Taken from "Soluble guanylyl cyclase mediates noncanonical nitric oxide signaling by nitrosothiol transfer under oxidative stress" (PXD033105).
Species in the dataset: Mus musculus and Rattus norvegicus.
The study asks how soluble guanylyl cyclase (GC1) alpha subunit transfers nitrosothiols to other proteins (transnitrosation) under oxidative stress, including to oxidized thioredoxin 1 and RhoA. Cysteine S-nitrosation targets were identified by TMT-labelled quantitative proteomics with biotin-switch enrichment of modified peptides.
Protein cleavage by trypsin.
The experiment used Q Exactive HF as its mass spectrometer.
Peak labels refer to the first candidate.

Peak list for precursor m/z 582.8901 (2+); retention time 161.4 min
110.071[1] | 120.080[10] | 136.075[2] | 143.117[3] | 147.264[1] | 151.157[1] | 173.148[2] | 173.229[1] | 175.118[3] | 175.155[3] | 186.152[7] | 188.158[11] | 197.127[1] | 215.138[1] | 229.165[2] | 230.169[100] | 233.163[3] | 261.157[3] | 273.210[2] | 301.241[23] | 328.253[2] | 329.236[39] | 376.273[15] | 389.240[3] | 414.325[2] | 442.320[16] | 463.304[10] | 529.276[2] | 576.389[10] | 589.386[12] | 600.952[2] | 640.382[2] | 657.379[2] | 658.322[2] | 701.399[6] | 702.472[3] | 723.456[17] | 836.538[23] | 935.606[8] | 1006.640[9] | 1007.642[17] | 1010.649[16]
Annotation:
| m/z | ion |
|---|---|
| 175.12 | y1 +R |
| 723.46 | y6 |
| 836.54 | y7 +L |
| 329.24 | b1 +[TMT6plex]-V |
| 442.32 | b2 +L |
| 301.24 | a1 |
| 414.33 | a2 |
| 230.17 | intact tag |
Call: [TMT6plex]-VLVRPVPR
Reliability: 85%
Other possibilities: nothing close
Modified residues: a TMT 6/10/11-plex tag on the N-terminus
Matched intensity: 56%
Cleavages seen: 3 of 7
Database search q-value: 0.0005
From protein: Protein ARV (Arv1, D3ZTJ1)
Stretches of unproven order: V3-P7